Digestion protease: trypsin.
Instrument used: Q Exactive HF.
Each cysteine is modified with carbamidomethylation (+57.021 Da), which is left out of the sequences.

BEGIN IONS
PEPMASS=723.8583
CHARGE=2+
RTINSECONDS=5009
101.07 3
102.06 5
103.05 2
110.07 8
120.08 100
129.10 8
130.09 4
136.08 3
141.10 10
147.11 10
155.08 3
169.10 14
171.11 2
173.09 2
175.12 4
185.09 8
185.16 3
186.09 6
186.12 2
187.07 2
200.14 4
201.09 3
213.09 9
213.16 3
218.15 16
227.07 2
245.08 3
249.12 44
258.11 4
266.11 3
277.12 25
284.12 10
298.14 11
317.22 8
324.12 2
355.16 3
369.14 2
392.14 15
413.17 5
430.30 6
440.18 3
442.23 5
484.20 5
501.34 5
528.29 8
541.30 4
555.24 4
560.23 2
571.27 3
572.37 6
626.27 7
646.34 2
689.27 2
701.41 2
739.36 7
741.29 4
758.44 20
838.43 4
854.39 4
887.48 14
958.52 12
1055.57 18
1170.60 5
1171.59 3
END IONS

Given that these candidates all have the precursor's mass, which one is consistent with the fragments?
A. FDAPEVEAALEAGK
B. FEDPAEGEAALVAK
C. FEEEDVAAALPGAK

B
Matched b and y fragment ions: 3 for A, 17 for B and 4 for C.

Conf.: secure, 99%
Peak assignments: 102.06 Imm-E, 120.08 Imm-F, 129.10 y(1)-18, 130.09 y(1)-17, 141.10 internal PA-28, 147.11 y(1), 169.10 internal PA, 171.11 internal VA, 173.09 internal AE-28, 185.09 internal DP-28, 185.16 internal LV-28, 187.07 internal EG, 200.14 y(2)-18, 201.09 internal AE, 213.09 internal DP, 213.16 internal LV, 218.15 y(2), 227.07 internal ED-18, 245.08 internal ED, 249.12 a(2), 258.11 internal AEG, 277.12 b(2), 284.12 internal DPA, 298.14 internal PAE, 317.22 y(3), 355.16 internal PAEG, 392.14 b(3), 413.17 internal EDPA, 430.30 y(4), 484.20 internal PAEGE, 501.34 y(5), 528.29 y(11)(2+), 555.24 internal PAEGEA, 560.23 b(5), 572.37 y(6), 689.27 b(6), 701.41 y(7), 758.44 y(8), 887.48 y(9), 958.52 y(10), 1055.57 y(11), 1170.60 y(12)